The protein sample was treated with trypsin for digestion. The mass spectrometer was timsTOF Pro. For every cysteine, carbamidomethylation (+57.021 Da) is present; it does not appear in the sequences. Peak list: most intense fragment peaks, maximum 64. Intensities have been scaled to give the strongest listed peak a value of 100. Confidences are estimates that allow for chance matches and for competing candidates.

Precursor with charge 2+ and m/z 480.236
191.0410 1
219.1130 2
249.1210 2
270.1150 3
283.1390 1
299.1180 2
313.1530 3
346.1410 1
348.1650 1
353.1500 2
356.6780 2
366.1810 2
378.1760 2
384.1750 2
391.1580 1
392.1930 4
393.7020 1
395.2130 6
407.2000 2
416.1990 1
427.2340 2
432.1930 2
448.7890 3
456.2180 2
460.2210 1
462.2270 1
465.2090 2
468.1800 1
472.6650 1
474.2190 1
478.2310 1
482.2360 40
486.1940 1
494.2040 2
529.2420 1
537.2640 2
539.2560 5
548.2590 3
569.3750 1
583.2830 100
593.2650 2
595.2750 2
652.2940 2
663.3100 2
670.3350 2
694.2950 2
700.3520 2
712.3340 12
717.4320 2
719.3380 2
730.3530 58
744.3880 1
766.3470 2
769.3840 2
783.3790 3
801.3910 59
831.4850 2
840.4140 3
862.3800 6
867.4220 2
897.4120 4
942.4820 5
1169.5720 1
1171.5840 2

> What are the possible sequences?
GTAFTSYGR, probability 99%

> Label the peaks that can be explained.
219.11 (int. AF); 283.14 (y(5)-H2O++); 356.68 (y(6)-H2O++); 378.18 (y(3)-NH3+); 392.19 (y(7)-H2O++); 460.22 (b(5)-H2O+); 465.21 (y(4)-NH3+); 478.23 (b(5)+); 482.24 (y(4)+); 583.28 (y(5)+); 730.35 (y(6)+); 783.38 (y(7)-H2O+); 801.39 (y(7)+)

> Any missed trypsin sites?
The peptide contains none.

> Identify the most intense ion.
The peak at m/z 583.2830 comes from y(5)+, that is, the last 5 residues (TSYGR), charge 1+.

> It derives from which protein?
TonB-dependent receptor (BKM63_08565, A0A1J7CTD2), residues 159 to 167 (other genes whose proteins hold it: 2).